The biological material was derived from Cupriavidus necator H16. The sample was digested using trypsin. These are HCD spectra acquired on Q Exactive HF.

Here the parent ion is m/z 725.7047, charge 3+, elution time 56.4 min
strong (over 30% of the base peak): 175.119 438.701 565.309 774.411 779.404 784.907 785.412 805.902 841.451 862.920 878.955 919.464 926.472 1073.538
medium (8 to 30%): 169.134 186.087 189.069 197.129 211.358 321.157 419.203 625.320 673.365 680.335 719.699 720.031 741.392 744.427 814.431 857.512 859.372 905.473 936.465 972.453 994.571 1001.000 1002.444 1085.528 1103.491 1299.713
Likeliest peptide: FRDEGRDILFFVDNIYR, 0.99
Chemical formula: C100H147N27O28 | Monoisotopic mass: 2174.0909 Da | Mass error: +0.6 ppm | Share of listed intensity explained: 69% | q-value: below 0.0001 | Protein: ATP synthase subunit beta (atpD, Q0K5M7) | Protein positions: 237-253 | Taxon: Cupriavidus necator | Measured neutral mass: 2174.092 Da | Residues the ladder does not order: F1-R2, G5-D7
Fragment assignments: 175.119 [y1 +R]; 565.309 [y4 +NIY]; 680.335 [y5 +D]; 779.404 [y6 +V]; 926.472 [y7 +F]; 1073.538 [y8 +F]; 1299.713 [y10 +IL]; 814.431 [y13(2+) +GRD]; 878.955 [y14(2+) +E]; 936.465 [y15(2+) +D]; 419.203 [b3 +FRD]; 438.701 [b7(2+)]; 625.320 [b10(2+) +ILF]; 805.902 [b13(2+) +FVD]; 862.920 [b14(2+) +N]; 919.464 [b15(2+) +I]; 1001.000 [b16(2+) +Y]; 321.157 [y2-17]; 859.372 [b7-17]; 972.453 [b8-17]; 1085.528 [b9-17]; 719.699 [parent-18(3+)]; 720.031 [parent-17(3+)]